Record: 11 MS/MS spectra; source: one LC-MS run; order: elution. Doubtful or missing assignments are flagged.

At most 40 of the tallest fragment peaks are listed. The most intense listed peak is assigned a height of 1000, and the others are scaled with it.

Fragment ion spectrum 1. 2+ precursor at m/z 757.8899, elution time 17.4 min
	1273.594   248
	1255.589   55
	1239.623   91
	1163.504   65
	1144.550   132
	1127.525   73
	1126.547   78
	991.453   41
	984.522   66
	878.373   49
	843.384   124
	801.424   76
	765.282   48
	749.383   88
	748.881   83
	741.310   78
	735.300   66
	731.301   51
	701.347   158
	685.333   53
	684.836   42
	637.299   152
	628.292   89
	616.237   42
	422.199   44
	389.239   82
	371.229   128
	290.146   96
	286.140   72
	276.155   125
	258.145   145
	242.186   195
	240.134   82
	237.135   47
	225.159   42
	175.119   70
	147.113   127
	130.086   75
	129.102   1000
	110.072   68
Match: LKEC[+57.0215]C[+57.0215]D[-18.0106]KPLLEK
Reliability: 85%
Precursor error: +1.3 ppm | Cleavages seen: 7 of 11 | Residues the ladder does not order: C5-L9
What each peak is:
129.102  y1-H2O
130.086  y1-NH3
147.113  y1
225.159  b2-NH3
242.186  b2
258.145  y2-H2O
276.155  y2
371.229  b3
389.239  y3
628.292  y10-H2O++
637.299  y10++
684.836  b11++
685.333  b11++ iso1
701.347  y11++
748.881  parent-H2O++
749.383  parent-H2O++ iso1
984.522  y8
1126.547  b9
1127.525  y9-NH3
1144.550  y9
1239.623  b10
1255.589  y10-H2O
1273.594  y10

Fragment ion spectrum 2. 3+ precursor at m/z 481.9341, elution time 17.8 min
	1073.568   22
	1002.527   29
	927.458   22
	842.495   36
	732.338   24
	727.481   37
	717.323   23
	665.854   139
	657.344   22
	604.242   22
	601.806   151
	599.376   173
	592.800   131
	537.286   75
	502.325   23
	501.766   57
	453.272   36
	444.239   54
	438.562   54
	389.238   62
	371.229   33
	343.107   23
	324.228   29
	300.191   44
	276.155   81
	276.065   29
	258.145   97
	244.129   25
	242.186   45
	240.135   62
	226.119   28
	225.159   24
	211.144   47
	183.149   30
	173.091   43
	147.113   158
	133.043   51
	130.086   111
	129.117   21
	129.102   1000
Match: LEKLGC[+57.0215]EPKLEK
Reliability: 90%
Precursor error: +0.1 ppm | Cleavages seen: 6 of 11 | Residues the ladder does not order: E2-K3, L4-P8
What each peak is:
129.102  y1-H2O
130.086  y1-NH3
133.043  imm. C(cam)
147.113  y1
258.145  y2-H2O
276.155  y2
371.229  b3
389.238  y3
444.239  y11+++
537.286  y9++
657.344  y11-NH3++
665.854  y11++
927.458  b8
1073.568  y9

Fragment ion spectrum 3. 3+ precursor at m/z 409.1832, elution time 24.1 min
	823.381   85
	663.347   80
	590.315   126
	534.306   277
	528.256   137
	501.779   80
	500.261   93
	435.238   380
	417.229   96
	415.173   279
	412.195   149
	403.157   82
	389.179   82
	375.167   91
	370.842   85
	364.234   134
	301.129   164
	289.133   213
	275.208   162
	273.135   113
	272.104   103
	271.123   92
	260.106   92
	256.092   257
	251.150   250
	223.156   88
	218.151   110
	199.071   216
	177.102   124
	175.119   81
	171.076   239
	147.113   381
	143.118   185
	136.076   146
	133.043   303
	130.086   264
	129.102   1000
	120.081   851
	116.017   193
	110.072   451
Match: [+26.0157]-DGGFC[+57.0215]EVC[+57.0215]KK
Reliability: 85%
Precursor error: +0.8 ppm | Cleavages seen: 8 of 9 | Residues the ladder does not order: D1-G2
What each peak is:
120.081  imm. F
129.102  y1-H2O
130.086  y1-NH3
133.043  imm. C(cam)
147.113  y1
171.076  a2
199.071  b2
256.092  b3
260.106  internal VC[+57.0215]
275.208  y2
289.133  internal C[+57.0215]K
375.167  a4
403.157  b4
412.195  y6++
417.229  y3-H2O
435.238  y3
534.306  y4
663.347  y5
823.381  y6

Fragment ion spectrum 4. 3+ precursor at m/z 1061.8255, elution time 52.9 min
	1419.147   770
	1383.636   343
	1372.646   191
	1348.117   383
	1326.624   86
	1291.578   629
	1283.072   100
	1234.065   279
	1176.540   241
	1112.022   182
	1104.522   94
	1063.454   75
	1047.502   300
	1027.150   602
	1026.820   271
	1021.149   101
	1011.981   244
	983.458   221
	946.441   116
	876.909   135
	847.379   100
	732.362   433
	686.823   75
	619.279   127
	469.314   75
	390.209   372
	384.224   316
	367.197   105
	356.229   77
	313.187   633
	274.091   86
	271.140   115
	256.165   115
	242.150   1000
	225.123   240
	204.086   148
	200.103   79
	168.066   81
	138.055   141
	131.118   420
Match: LQAALDDEEAGGRPAM[+57.0215]EPGNGSLDLGGDSAGR
Reliability: 15%
Alternative assignments: LQAALDDEEAGGRPAME[+57.0215]PGNGSLDLGGDSAGR, probability 10%
Localization is not certain.
What each peak is under the best match:
200.103  internal QA
225.123  b2-NH3
242.150  b2
256.165  internal AAL
271.140  internal QAA
313.187  b3
356.229  a4
367.197  b4-NH3
384.224  b4
390.209  y4
619.279  y7
686.823  y15++
732.362  y8
847.379  y9
983.458  b19++
1047.502  y11
1104.522  y12
1326.624  b13
1372.646  y15

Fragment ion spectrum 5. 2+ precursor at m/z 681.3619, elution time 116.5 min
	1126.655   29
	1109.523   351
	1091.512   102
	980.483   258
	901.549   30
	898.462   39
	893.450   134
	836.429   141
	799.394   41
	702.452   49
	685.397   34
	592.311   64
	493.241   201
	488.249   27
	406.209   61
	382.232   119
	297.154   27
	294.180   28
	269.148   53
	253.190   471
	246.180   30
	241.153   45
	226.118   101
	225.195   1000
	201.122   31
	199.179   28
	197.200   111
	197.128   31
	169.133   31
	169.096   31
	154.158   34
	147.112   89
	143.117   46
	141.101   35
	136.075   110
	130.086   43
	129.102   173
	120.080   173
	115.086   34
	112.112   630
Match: [+26.0157]-ILESGPFVSC[+57.0215]VK
Reliability: 65%
What each peak is:
112.112  a1
120.080  imm. F
129.102  y1-H2O
130.086  y1-NH3
147.112  y1
225.195  a2
246.180  y2
253.190  b2
382.232  b3
406.209  y3
493.241  y4
592.311  y5
836.429  y7
893.450  y8
980.483  y9
1091.512  y10-H2O
1109.523  y10

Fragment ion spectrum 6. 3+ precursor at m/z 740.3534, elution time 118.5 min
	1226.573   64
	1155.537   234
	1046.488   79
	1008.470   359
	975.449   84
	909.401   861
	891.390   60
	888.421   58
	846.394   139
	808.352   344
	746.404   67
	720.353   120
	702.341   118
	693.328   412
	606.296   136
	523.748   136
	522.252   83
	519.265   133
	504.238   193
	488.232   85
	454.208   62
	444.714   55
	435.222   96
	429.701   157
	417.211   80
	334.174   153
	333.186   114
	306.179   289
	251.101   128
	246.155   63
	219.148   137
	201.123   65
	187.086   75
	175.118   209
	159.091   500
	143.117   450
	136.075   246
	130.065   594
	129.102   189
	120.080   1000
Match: [+57.0215]-IYTSPTWSAFVTDSSWSAR
Reliability: 65%
What each peak is:
120.080  imm. F
136.075  imm. Y
143.117  a1
159.091  imm. W
175.118  y1
201.123  internal VT
246.155  y2
306.179  a2
333.186  y3
334.174  b2
417.211  b3-H2O
435.222  b3
504.238  b4-H2O
519.265  y4
522.252  b4
606.296  y5
693.328  y6
702.341  b6-H2O
720.353  b6
808.352  y7
888.421  b7-H2O
891.390  y8-H2O
909.401  y8
975.449  b8-H2O
1008.470  y9
1046.488  b9-H2O
1155.537  y10
1226.573  y11

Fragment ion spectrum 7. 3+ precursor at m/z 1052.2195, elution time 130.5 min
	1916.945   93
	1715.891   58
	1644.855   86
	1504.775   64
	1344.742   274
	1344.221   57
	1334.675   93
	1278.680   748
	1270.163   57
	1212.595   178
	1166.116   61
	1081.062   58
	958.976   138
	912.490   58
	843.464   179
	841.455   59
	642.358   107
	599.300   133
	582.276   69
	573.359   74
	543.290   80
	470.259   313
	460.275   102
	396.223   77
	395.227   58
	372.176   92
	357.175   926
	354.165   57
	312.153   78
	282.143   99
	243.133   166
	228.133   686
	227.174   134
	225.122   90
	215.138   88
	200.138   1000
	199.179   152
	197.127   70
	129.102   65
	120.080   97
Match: [+57.0215]-GLELEPGAGLFVAQAGGADPDKFQGVIAELK
Reliability: 40%
What each peak is:
120.080  imm. F
129.102  y1-H2O
200.138  a2
215.138  internal LE-CO
225.122  internal LE-H2O
228.133  b2
243.133  internal LE
354.165  internal ELE-H2O
357.175  b3
372.176  internal ELE
396.223  internal PGAGL
460.275  y4
470.259  b4
543.290  internal PGAGLF
573.359  y5
599.300  b5
1081.062  y21++
1166.116  y23++
1270.163  y26-NH3++
1278.680  y26++
1334.675  y27-NH3++
1344.742  y12
1504.775  b30++
1644.855  y16
1715.891  y17

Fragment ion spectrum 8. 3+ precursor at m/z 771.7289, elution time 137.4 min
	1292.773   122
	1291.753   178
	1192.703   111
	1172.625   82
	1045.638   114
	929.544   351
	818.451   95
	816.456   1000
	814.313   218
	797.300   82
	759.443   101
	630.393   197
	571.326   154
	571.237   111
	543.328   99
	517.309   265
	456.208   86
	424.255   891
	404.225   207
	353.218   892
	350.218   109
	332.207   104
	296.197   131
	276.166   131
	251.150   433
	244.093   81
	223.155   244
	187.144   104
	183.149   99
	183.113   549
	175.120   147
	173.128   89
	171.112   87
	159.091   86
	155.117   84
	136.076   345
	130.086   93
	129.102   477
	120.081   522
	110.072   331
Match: [+26.0157]-VGIGAFPTEQDNEIGELLQTR
Reliability: 90%
Precursor error: +0.0 ppm | Cleavages seen: 14 of 20 | Residues the ladder does not order: V1-G2, P7-D11, N12-E13
What each peak is:
120.081  imm. F
155.117  a2
171.112  internal GI
175.120  y1
183.113  b2
244.093  internal QD
276.166  y2
296.197  b3
353.218  b4
404.225  y3
424.255  b5
456.208  internal PTEQ
517.309  y4
543.328  a6
571.237  internal PTEQD
571.326  b6
630.393  y5
759.443  y6
816.456  y7
929.544  y8
1172.625  y10

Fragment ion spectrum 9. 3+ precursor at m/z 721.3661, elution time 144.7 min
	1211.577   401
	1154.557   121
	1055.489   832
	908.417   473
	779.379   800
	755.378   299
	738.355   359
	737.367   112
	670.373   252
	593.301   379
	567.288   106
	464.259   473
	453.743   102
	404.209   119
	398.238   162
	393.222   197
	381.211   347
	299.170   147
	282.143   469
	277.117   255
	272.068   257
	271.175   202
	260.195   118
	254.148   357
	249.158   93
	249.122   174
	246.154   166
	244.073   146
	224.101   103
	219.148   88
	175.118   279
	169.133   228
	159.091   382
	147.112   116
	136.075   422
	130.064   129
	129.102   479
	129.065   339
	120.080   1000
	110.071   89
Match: unidentified

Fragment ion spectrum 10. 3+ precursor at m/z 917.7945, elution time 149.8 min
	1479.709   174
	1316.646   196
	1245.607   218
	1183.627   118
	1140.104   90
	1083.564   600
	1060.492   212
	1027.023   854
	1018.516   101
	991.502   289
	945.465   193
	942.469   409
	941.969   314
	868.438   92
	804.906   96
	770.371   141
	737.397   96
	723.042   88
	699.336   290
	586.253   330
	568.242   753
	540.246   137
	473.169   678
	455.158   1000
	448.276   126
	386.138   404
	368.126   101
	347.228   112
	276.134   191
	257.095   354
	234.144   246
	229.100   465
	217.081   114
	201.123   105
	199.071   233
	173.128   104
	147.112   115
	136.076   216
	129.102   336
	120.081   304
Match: C[+39.9949]IESLIAVFQKYAGKDGYNYTLSK
Reliability: 75%
What each peak is:
120.081  imm. F
129.102  y1-H2O
136.076  imm. Y
147.112  y1
173.128  internal SL-CO
199.071  internal ES-H2O
201.123  internal SL
217.081  internal ES
229.100  a2
234.144  y2
257.095  b2
276.134  internal FQ
347.228  y3
368.126  b3-H2O
386.138  b3
448.276  y4
455.158  b4-H2O
473.169  b4
568.242  b5-H2O
586.253  b5
699.336  b6
770.371  b7
868.438  y15++
941.969  y16++
942.469  y16++ iso1
945.465  y8
991.502  y17++
1018.516  y18-NH3++
1027.023  y18++
1060.492  y9
1083.564  y19++
1140.104  y20++
1183.627  y21++
1245.607  y11
1316.646  y12
1479.709  y13

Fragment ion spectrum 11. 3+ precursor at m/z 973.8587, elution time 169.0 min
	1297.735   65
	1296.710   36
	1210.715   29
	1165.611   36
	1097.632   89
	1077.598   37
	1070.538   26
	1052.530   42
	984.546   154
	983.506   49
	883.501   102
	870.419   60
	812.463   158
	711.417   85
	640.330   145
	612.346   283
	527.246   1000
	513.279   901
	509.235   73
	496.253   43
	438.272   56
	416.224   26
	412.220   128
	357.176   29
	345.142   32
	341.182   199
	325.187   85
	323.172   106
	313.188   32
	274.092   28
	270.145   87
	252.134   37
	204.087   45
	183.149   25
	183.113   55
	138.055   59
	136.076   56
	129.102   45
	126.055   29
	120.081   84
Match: [+26.0157]-VGSAADIPINISETDLSLLTATVVPPSGR
Reliability: 90%
Precursor error: -2.0 ppm | Cleavages seen: 16 of 28 | Residues the ladder does not order: V1-G2, P8-I11, S12-S17, P26-R29
What each peak is:
183.113  b2
252.134  b3-H2O
270.145  b3
313.188  a4
323.172  b4-H2O
325.187  internal PIN
341.182  b4
345.142  internal SAAD
412.220  b5
416.224  y4
438.272  internal IPIN
496.253  y5-NH3
509.235  b6-H2O
513.279  y5
527.246  b6
612.346  y6
640.330  b7
711.417  y7
812.463  y8
883.501  y9
984.546  y10
1077.598  b11
1097.632  y11
1210.715  y12

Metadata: Material from Homo sapiens was analysed. Sample details: strain: LN308 glioblastoma cell line; material: conditioned medium (secretome); medium: serum-free DMEM; extract: ethanol-precipitated proteins, tryptic digest. The protease here was trypsin. Instrument and fragmentation method: Q Exactive, HCD.